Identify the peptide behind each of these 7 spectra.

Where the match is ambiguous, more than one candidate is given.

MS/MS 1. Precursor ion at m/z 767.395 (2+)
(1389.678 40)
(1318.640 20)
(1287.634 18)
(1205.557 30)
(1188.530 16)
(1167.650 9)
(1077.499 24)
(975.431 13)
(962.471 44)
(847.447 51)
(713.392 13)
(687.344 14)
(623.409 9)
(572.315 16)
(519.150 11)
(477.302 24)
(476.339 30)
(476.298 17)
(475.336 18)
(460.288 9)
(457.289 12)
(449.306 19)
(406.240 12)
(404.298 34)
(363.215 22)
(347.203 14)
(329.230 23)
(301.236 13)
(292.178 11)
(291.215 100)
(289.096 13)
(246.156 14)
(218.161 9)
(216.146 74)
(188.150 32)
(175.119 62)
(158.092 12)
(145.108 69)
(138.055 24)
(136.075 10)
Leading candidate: [iTRAQ4plex]-AIQDDC[Carbamidomethyl]QVITAR
Probability: 99%
Source protein: Vacuolar protein sorting-associated protein 51 homolog (Vps51, Q3UVL4)
Measured neutral mass: 1532.775 Da
Annotation:
mz,ion
145.108,tag ion
158.092,y1-NH3
175.119,y1
188.150,a1
216.146,b1
246.156,y2
289.096,int. C[Carbamidomethyl]Q
301.236,a2
329.230,b2
347.203,y3
457.289,b3
460.288,y4
519.150,int. QDDC[Carbamidomethyl]
572.315,b4
687.344,b5
847.447,y7
962.471,y8
975.431,b7
1077.499,y9
1188.530,y10-NH3
1205.557,y10
1318.640,y11

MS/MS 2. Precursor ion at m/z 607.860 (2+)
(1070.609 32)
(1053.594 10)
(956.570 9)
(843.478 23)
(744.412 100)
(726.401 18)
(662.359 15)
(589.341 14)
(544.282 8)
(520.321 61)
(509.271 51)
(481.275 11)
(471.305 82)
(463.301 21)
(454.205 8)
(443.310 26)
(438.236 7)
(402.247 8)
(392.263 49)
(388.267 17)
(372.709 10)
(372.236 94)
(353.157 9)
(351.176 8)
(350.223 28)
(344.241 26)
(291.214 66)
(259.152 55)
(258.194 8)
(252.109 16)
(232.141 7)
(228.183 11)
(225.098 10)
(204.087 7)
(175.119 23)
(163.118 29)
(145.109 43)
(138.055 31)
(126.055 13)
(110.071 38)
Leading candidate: [iTRAQ4plex]-NLVHSGATK[iTRAQ4plex]
Probability: 99%
Source protein: Bleomycin hydrolase (Blmh, Q8R016)
Measured neutral mass: 1213.705 Da
Annotation:
mz,ion
110.071,imm H
145.109,tag ion
225.098,int. HS
259.152,b1
291.214,y1
344.241,a2
353.157,int. HSGA
372.236,b2
372.709,y6 2+
392.263,y2
443.310,a3
463.301,y3
471.305,b3
520.321,y4
589.341,y5-H2O
726.401,y6-H2O
744.412,y6
843.478,y7
956.570,y8

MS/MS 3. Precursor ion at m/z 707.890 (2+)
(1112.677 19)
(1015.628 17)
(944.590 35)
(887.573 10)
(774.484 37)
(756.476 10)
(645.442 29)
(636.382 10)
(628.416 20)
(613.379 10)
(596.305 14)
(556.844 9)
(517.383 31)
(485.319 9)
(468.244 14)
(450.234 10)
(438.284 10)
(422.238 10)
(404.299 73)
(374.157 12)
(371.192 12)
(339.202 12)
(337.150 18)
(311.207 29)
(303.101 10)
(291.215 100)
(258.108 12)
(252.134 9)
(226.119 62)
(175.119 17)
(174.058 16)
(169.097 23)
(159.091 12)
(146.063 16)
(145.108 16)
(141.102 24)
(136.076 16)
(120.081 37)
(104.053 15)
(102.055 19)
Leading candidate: [Acetyl]-MEPAGLEQILK[iTRAQ4plex]
Probability: 99%
Source protein: Importin-4 (Ipo4, Q8VI75)
Measured neutral mass: 1413.765 Da
Annotation:
mz,ion
102.055,imm E
104.053,imm M
141.102,int. PA-CO
145.108,tag ion
146.063,a1
169.097,int. PA
174.058,b1
226.119,int. PAG
258.108,int. EQ
291.215,y1
303.101,b2
339.202,int. PAGL
371.192,int. LEQ
404.299,y2
468.244,int. PAGLE
517.383,y3
556.844,y9 2+
596.305,int. PAGLEQ
628.416,y4-NH3
645.442,y4
756.476,y5-H2O
774.484,y5
887.573,y6
944.590,y7
1015.628,y8
1112.677,y9

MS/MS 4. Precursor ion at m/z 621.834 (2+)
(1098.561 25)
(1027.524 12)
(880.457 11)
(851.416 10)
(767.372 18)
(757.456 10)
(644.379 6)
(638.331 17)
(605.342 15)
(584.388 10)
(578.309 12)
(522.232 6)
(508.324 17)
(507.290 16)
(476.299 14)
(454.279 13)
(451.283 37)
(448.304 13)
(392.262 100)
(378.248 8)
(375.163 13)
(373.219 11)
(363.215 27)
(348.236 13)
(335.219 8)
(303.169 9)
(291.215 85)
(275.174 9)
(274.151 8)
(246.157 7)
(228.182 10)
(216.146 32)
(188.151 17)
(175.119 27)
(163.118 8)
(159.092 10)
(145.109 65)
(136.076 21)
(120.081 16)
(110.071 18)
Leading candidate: [iTRAQ4plex]-AFLEMDTK[iTRAQ4plex]
Probability: 99%
Source protein: Alpha-mannosidase 2 (Man2a1, P27046)
Measured neutral mass: 1241.653 Da
Annotation:
mz,ion
120.081,imm F
145.109,tag ion
188.151,a1
216.146,b1
291.215,y1
335.219,a2
363.215,b2
392.262,y2
448.304,a3
476.299,b3
507.290,y3
605.342,b4
638.331,y4
767.372,y5
851.416,b6
880.457,y6
1027.524,y7

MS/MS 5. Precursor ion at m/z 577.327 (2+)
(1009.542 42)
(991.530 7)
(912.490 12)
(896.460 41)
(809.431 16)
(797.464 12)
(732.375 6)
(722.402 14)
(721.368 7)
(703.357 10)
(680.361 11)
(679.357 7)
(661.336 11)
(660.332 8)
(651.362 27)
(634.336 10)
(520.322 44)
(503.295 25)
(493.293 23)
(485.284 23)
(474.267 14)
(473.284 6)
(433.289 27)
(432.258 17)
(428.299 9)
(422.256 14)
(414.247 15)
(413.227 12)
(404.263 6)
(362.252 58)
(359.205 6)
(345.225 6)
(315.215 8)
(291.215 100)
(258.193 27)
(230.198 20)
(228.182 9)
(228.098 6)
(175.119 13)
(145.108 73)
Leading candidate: [iTRAQ4plex]-LSSAMSAAK[iTRAQ4plex]
Probability: 99%
Source protein: Malate dehydrogenase, cytoplasmic (Mdh1, P14152)
Measured neutral mass: 1152.639 Da
Annotation:
mz,ion
145.108,tag ion
230.198,a1
258.193,b1
291.215,y1
345.225,b2
362.252,y2
404.263,a3
414.247,b3-H2O
432.258,b3
433.289,y3
485.284,b4-H2O
503.295,b4
520.322,y4
634.336,b5
651.362,y5
703.357,b6-H2O
721.368,b6
722.402,y6
809.431,y7
896.460,y8

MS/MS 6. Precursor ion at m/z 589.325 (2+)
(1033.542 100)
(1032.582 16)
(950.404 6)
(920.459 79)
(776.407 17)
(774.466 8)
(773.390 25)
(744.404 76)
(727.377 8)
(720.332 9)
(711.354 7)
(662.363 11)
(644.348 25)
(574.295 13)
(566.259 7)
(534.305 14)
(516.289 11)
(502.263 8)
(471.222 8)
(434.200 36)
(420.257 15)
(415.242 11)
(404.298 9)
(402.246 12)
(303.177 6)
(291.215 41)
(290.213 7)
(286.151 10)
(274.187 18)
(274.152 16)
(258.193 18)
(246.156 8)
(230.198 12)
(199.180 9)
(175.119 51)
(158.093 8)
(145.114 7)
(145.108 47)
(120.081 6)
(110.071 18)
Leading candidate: [iTRAQ4plex]-LFEQNVQR
Probability: 99%
Source protein: NEDD8-conjugating enzyme Ubc12 (Ube2m, P61082)
Measured neutral mass: 1176.635 Da
Annotation:
mz,ion
120.081,imm F
145.108,tag ion
158.093,y1-NH3
175.119,y1
230.198,a1
258.193,b1
286.151,y2-NH3
303.177,y2
402.246,y3
471.222,int. EQNV
516.289,y4
534.305,b3
644.348,y5
662.363,b4
773.390,y6
776.407,b5
920.459,y7

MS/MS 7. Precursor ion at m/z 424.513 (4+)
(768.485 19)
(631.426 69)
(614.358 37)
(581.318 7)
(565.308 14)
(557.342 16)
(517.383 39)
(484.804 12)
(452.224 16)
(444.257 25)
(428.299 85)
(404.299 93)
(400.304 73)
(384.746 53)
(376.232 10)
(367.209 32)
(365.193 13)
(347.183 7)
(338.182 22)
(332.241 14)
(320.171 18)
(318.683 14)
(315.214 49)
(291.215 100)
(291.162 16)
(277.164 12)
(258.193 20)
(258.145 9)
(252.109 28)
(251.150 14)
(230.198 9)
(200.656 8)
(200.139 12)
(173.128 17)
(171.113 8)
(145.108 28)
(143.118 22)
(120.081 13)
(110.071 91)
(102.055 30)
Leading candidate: [iTRAQ4plex]-LGIEGLSLHNILK[iTRAQ4plex]
Probability: 99%
Source protein: UDP-glucose:glycoprotein glucosyltransferase 1 (Uggt1, Q6P5E4)
Measured neutral mass: 1694.023 Da
Annotation:
mz,ion
102.055,imm E
110.071,imm H
143.118,int. GI-CO
145.108,tag ion
171.113,int. GI
230.198,a1
251.150,int. LH
252.109,int. HN
258.145,int. GLS
258.193,b1
291.215,y1
315.214,b2
320.171,int. SLH-H2O
338.182,int. SLH
365.193,int. LHN
376.232,y5-NH3 2+
384.746,y5 2+
400.304,a3
404.299,y2
428.299,b3
452.224,int. SLHN
484.804,y7 2+
517.383,y3
557.342,b4
581.318,b10-NH3 2+
614.358,b5
631.426,y4
768.485,y5

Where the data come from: The analysed material came from Mus musculus. Conditions of this sample: material: sperm; itraq mix: Cmtm4 knockout and wild type. The peptides come from proteins digested with trypsin. The measurements were made on Q Exactive.